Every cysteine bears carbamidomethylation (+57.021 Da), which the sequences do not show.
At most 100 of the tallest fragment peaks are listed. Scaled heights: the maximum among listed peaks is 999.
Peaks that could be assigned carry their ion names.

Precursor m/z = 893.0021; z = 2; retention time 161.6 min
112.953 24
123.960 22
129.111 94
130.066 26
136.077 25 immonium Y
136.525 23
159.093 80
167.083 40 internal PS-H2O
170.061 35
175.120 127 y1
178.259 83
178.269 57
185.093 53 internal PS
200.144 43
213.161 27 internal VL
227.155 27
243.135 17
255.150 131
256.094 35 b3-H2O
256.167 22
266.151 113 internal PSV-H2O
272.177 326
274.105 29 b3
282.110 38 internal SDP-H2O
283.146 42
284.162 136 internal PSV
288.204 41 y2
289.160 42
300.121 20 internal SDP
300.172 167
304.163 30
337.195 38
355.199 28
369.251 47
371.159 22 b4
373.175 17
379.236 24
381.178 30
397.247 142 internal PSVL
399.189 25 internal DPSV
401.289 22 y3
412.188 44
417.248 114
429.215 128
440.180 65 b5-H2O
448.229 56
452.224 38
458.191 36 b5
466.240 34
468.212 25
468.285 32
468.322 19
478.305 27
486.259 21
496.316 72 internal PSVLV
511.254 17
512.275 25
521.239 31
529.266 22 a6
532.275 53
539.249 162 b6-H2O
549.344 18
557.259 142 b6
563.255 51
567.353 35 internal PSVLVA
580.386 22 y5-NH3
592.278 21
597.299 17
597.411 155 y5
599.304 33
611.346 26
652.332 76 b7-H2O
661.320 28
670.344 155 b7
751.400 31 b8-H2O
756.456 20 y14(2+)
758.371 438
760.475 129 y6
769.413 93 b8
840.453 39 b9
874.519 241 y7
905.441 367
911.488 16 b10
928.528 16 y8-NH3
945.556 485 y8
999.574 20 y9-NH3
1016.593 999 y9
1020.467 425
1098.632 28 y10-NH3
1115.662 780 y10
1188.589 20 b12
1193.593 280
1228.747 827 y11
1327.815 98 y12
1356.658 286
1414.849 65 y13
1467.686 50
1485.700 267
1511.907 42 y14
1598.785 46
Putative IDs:
1. ASDPSVLVAANYPVLLR: 0.99
Monoisotopic mass: 1783.9832 Da

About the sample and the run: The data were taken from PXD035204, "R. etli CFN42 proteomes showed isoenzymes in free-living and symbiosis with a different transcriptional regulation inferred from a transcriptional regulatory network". Sample: Rhizobium etli CFN 42. The sample: strain: CFN42; material: bacteroids from root nodules; setting: symbiosis with Phaseolus vulgaris; time: 18 days post-inoculation. The proteins had been digested by trypsin. The instrument was LTQ, and the fragmentation method was HCD.